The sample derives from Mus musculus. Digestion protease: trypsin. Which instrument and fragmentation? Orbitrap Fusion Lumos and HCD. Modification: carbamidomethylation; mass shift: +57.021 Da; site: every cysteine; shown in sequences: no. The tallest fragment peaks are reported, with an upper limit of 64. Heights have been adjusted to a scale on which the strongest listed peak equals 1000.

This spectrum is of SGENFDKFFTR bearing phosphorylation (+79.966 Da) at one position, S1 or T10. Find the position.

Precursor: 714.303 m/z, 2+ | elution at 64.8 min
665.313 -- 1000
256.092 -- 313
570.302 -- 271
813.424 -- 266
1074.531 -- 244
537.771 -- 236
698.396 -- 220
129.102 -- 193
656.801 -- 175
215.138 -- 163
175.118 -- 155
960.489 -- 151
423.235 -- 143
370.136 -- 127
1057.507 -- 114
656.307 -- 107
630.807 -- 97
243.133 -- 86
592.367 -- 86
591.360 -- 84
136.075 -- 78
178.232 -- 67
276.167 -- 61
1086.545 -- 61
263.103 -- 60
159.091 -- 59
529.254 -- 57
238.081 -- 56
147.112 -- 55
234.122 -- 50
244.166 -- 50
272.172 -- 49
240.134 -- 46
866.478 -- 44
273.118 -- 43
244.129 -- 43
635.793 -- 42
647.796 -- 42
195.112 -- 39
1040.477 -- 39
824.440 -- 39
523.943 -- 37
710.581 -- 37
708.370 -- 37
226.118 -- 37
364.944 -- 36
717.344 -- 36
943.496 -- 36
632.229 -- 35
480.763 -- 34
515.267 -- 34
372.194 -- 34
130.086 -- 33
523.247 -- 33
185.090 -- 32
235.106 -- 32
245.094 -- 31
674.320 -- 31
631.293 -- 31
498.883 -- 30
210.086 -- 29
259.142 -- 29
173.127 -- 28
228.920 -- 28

S[+79.9663]GENFDKFFTR, with S1 as the site. S1 accounts for y4 at 570.302, y6 at 813.424 and y8 at 1074.531, which T10 cannot do.

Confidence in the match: 99%
Peak assignments:
175.12: y1
235.11: int FD-CO
244.13: int DK
256.09: b3-H3PO4
259.14: y2-NH3
263.10: int FD
276.17: y2
370.14: b4-H3PO4
423.24: y3
529.25: y8-NH3 2+
537.77: y8 2+
570.30: y4
630.81: y10 2+
632.23: b6-H3PO4
665.31: precursor-H3PO4 2+
698.40: y5
813.42: y6
960.49: y7
1057.51: y8-NH3
1074.53: y8